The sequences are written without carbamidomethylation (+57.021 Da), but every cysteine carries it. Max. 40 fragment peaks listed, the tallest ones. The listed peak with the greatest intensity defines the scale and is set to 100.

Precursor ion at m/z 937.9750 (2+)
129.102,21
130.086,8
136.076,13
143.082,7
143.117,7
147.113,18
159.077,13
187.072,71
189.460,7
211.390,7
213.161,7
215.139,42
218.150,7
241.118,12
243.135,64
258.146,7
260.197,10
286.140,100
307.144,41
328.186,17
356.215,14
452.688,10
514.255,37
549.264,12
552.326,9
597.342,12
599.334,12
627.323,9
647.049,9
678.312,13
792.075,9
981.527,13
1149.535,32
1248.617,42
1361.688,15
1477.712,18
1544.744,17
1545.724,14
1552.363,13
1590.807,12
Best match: DAVLDIVDEKVELECK, very high
Elemental formula: C80H135N19O30S
Matched intensity: 73%
Bond coverage: 9 of 15
From protein: Hydrogenase maturation factor HypA (hypA, A0A1A9HF10)
Position in protein: 60-75
Observed mass: 1873.935 Da
Residues the ladder does not order: D1-A2, L4-D5, D8-V11, L13-E14
Peaks accounted for: y1-H2O 129.102; y1-NH3 130.086; y1 147.113; a2 159.077; b2 187.072; internal VL 213.161; internal EL-CO 215.139; internal EL 243.135; a3 258.146; b3 286.140; y2 307.144; internal VLD 328.186; b5 514.255; y4 549.264; b11 2+ 599.334; b6 627.323; y5 678.312; y9 1149.535; y10 1248.617; y11 1361.688

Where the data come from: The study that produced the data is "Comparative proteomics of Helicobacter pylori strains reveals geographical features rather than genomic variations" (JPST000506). Recorded for this sample: organism: Helicobacter pylori. For digestion, trypsin was used.